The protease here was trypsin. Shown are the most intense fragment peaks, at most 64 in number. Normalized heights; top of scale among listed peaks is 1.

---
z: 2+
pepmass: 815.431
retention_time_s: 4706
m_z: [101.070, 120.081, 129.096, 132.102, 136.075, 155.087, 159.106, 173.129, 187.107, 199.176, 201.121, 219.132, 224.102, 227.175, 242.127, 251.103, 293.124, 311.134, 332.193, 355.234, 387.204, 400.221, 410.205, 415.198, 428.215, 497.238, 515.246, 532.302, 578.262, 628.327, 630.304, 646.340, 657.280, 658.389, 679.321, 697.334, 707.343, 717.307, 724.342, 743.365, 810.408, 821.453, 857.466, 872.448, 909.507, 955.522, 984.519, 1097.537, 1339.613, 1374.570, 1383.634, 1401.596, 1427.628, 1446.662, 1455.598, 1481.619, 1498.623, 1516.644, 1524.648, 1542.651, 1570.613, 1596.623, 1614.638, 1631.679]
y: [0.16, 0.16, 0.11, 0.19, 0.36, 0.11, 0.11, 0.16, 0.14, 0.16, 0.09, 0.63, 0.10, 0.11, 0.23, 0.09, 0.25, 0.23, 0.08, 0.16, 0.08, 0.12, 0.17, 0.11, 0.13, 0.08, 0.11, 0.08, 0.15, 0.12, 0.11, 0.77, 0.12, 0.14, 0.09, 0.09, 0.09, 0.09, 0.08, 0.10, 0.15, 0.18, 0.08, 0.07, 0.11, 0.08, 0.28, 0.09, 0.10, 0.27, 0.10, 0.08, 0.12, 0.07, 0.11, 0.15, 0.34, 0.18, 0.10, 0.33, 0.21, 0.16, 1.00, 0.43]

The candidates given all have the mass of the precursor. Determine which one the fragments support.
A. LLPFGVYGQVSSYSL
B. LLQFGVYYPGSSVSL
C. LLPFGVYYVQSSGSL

Answer: B
The b and y ions that match come to 3 for A, 8 for B and 3 for C.

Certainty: confident
Peak identities: 132.102 = y1; 219.132 = y2; 646.340 = y7; 227.175 = b2; 355.234 = b3; 658.389 = b6; 821.453 = b7; 984.519 = b8; 201.121 = y2-18; 628.327 = y7-18; 428.215 = PGSSV internal; 515.246 = PGSSVS internal; 101.070 = Imm-Q; 120.081 = Imm-F; 136.075 = Imm-Y